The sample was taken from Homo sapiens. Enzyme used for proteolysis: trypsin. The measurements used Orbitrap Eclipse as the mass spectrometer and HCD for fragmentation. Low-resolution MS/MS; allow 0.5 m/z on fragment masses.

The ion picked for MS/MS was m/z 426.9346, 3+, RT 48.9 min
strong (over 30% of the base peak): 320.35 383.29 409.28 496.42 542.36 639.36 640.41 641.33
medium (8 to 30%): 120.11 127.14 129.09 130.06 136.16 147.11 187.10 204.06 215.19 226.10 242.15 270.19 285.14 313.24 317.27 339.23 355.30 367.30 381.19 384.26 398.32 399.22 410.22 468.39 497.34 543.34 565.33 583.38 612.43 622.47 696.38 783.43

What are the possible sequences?
RLLLSGPPQIGK
Confidence in the match: confident, 99%

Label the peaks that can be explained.
a1 or y1-H2O	129.09
y1	147.11
y2-NH3	187.10
y2	204.06
a2	242.15
b2	270.19
y3	317.27
y6²⁺	320.35
a3	355.30
b3	383.29
b3 iso1	384.26
a4	468.39
b4	496.42
b4 iso1	497.34
y5	542.36
y5 iso1	543.34
b5-H2O	565.33
b5	583.38
y6	639.36
b6	640.41
b6 iso1	641.33
y7	696.38
y8	783.43

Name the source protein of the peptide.
Protein GREB1 (GREB1, Q4ZG55), residues 1340 to 1351.

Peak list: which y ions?
y1, y2, y3, y5, y6, y7 and y8.

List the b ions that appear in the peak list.
b2, b3, b4, b5 and b6.